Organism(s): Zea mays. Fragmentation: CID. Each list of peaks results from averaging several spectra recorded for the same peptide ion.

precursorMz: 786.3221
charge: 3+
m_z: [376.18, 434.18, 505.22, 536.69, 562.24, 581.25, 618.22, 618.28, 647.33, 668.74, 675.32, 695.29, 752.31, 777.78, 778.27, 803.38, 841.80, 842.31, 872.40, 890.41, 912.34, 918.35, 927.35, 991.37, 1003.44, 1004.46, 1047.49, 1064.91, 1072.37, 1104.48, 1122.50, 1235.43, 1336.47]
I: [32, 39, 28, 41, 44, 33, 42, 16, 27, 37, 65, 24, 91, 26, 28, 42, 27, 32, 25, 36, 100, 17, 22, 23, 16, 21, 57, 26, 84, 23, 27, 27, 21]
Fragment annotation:
ion	m/z
y4	434.18
y5 +F	581.25
y6 +N	695.29
y7 +G	752.31
y8 +C(cam)	912.34
y9 +C(cam)	1072.37
y9++	536.69
y10 +Y	1235.43
y10++	618.22
y11 +T	1336.47
y11++	668.74
y13++ +SM	777.78
y14++ +Q	841.80
y17++ +EGI	991.37
y18++ +F	1064.91
b3 +DLF	376.18
b4 +E	505.22
b5 +G	562.24
b6 +I	675.32
b7 +Q	803.38
b8 +S	890.41
b10 +MT	1122.50
y16-NH3++	918.35
b8-H2O	872.40
b9-H2O	1003.44
b10-H2O	1104.48
a6	647.33
y13++ isotope	778.27
y14++ isotope	842.31
Likeliest peptide: DLFEGIQSMTYC(cam)C(cam)GNFGDDK, 99%
Mods: carbamidomethylation on C12 and carbamidomethylation on C13; Elemental formula: C99H145N25O36S3; Share of listed intensity explained: 90%; Cleavages seen: 15 of 19